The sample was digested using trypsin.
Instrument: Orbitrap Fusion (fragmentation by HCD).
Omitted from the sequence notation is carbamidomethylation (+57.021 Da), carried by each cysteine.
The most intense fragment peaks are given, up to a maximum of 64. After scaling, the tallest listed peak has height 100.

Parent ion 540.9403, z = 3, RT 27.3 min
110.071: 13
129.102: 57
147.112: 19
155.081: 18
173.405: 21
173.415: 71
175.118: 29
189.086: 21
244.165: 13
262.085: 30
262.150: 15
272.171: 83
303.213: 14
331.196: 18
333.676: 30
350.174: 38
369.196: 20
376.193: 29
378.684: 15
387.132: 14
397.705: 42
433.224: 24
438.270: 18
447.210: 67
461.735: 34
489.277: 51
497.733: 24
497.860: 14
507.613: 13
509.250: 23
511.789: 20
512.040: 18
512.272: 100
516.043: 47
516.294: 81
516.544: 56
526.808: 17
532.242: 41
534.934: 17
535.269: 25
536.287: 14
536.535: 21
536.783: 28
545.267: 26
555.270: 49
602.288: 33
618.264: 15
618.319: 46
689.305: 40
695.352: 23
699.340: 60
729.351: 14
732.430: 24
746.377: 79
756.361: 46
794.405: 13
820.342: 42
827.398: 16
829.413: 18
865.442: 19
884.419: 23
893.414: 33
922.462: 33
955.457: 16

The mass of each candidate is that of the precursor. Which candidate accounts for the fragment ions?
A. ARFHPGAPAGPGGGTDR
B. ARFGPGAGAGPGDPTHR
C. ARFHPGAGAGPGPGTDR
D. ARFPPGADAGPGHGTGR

C, namely ARFHPGAGAGPGPGTDR. Matched b and y fragment ions: 7 for A, 1 for B, 20 for C and 1 for D.

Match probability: 99%
Interpreted peaks: 175.12 [y1 +R]; 545.27 [y5]; 602.29 [y6 +G]; 699.34 [y7 +P]; 350.17 [y7^2+]; 756.36 [y8 +G]; 378.68 [y8^2+]; 827.40 [y9 +A]; 884.42 [y10 +G]; 955.46 [y11 +A]; 555.27 [y13^2+ +PG]; 512.27 [b4]; 333.68 [b6^2+ +PG]; 369.20 [b7^2+ +A]; 794.41 [b8 +G]; 397.71 [b8^2+]; 865.44 [b9 +A]; 433.22 [b9^2+]; 922.46 [b10 +G]; 461.74 [b10^2+]; 497.73 [y12-H2O^2+]; 534.93 [p-H2O^3+]; 110.07 [immonium H]; 535.27 [p-H2O^3+ M+1]